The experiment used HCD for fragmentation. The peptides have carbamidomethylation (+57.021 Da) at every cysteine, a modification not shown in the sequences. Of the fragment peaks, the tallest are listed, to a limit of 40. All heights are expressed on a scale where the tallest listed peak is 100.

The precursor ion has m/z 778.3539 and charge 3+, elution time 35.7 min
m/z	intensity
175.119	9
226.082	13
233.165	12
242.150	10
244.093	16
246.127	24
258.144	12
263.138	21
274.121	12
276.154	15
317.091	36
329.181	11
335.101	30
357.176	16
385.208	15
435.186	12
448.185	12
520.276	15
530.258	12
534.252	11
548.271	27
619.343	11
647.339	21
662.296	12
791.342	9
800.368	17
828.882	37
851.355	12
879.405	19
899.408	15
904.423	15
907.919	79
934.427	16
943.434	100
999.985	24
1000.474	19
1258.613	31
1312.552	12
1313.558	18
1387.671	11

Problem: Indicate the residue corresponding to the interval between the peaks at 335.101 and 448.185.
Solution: gap=113.084; residue=leucine or isoleucine (L/I); residue mass=113.084

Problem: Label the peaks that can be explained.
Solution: 276.154 y2 | 662.296 y6 | 791.342 y7 | 904.423 y8 | 1258.613 y11 | 800.368 y14++ | 828.882 y15++ | 879.405 y16++ | 907.919 y17++ | 943.434 y18++ | 999.985 y19++ | 335.101 b3 | 448.185 b4 | 258.144 y2-H2O | 899.408 y17-NH3++ | 934.427 y18-H2O++ | 317.091 b3-H2O | 242.150 int(IAG) | 246.127 int(CI-CO) | 274.121 int(CI)

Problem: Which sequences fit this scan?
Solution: SSCIAGTGPDEPEKLEGAEEEK, probability 99%

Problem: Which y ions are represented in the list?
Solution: y2, y6, y7, y8, y11, y14, y15, y16, y17, y18 and y19.

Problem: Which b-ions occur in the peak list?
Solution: b3 and b4.

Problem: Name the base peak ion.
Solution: m/z 943.434 is y18++: the last 18 residues (AGTGPDEPEKLEGAEEEK), charge 2+.

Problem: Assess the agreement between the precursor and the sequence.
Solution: theoretical_mz=778.3532; error=+1.0 ppm.